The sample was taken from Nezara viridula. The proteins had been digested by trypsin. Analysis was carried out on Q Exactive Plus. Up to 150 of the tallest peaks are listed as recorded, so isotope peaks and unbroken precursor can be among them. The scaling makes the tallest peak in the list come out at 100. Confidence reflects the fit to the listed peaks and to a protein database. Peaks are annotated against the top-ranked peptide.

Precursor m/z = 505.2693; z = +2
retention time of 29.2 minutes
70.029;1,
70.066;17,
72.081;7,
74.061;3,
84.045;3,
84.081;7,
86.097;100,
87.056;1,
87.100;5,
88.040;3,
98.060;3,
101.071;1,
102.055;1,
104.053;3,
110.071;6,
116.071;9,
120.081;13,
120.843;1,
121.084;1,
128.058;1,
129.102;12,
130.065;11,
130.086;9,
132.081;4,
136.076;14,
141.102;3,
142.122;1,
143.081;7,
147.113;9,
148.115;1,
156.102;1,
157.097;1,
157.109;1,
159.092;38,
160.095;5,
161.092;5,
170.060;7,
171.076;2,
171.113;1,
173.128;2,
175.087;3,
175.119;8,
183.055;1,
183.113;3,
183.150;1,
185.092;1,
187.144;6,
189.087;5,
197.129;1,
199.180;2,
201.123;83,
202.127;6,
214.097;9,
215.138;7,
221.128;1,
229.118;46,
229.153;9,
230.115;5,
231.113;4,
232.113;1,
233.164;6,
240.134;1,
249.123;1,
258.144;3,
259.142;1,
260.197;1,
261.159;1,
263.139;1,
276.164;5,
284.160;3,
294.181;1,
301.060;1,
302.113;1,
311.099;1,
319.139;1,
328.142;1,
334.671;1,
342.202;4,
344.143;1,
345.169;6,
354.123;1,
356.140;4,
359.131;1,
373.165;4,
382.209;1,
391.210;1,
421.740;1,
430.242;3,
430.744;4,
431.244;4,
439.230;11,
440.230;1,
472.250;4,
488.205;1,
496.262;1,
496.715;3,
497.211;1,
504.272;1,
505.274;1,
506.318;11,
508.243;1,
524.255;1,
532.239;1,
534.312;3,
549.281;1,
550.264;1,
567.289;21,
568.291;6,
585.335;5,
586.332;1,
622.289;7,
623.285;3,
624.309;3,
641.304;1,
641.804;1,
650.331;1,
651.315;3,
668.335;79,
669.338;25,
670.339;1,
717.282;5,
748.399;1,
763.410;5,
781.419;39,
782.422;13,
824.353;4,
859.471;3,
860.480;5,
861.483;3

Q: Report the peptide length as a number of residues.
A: Residue count: 8.

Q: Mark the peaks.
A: 175.12 [y1], 276.16 [y2], 439.23 [y3], 567.29 [y4], 668.34 [y5], 334.67 [y5++], 781.42 [y6], 391.21 [y6++], 229.12 [b2], 342.20 [b3], 157.11 [y1-H2O], 259.14 [y2-NH3], 549.28 [y4-H2O], 550.26 [y4-NH3], 650.33 [y5-H2O], 651.32 [y5-NH3], 763.41 [y6-H2O], 382.21 [y6-H2O++], 88.04 [a1], 201.12 [a2], 496.26 [p-H2O++], 187.14 [internal IT-CO], 197.13 [internal IT-H2O], 215.14 [internal IT], 230.12 [internal TQ], 74.06 [immonium T], 84.05 [immonium Q-NH3], 86.10 [immonium L/I], 101.07 [immonium Q], 136.08 [immonium Y], 87.10 [immonium L/I iso1], 202.13 [a2 iso1], 440.23 [y3 iso1], 568.29 [y4 iso1], 669.34 [y5 iso1], 670.34 [y5 iso2], 782.42 [y6 iso1]

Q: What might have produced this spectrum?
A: DLITQYTR [firm, 99%]